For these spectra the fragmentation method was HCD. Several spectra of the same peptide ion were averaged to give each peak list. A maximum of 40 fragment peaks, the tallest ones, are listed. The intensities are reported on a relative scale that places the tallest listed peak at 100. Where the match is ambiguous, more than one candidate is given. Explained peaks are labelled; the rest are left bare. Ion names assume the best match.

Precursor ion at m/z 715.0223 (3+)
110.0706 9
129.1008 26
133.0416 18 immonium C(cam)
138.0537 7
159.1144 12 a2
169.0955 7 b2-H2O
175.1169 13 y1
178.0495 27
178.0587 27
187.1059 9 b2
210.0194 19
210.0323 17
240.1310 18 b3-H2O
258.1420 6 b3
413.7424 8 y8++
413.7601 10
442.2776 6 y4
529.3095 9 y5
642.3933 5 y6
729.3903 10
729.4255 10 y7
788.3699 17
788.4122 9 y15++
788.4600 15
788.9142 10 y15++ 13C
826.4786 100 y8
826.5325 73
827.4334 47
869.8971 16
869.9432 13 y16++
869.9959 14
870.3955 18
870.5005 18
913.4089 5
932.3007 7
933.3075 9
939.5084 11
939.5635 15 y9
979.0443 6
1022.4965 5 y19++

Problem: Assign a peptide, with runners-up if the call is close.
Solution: VSAM(ox)YSSSSC(cam)KLPSLSPVAR (near certain, 99%)

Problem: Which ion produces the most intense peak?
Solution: m/z 826.4786 is assigned as y8, that is, the last 8 residues (PSLSPVAR), charge 1+.

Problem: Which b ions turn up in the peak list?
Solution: b2 and b3.

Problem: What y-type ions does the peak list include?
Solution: y1, y4, y5, y6, y7, y8, y9, y15, y16 and y19.

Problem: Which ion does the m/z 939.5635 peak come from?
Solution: m/z 939.5635 corresponds to y9, i.e. the last 9 residues (LPSLSPVAR), charge 1+.